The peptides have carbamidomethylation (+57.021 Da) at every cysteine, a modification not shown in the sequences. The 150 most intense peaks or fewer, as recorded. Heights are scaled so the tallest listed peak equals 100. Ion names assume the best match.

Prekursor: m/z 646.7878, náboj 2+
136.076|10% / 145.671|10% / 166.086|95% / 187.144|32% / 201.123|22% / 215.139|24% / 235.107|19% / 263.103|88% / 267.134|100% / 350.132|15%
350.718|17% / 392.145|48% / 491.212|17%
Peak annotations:
- y(1) +F, 166.086
- y(2) +T, 267.134
- b(2) +FD, 263.103
- b(3) +E, 392.145
- b(4) +V, 491.212
- a(2), 235.107
- int VT, 201.123
- int SDF, 350.132
Ranking:
#1 FDEVSSDFVTF, 99%
Formula: C60H81N11O21
Calculated mass: 1291.5608 Da
Precursor error: +0.2 ppm
Share of listed intensity explained: 81%
Bond coverage: 5 of 10
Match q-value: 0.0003
Organism: Mus musculus
Peptide ends: one end was not made by the enzyme

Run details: The sample originates from Mus musculus. The sample: material: soleus muscle fiber sarcoplasm, laser-microdissected; extract: tryptic digest. Protease for the digest: trypsin. Spectrometer: Q Exactive.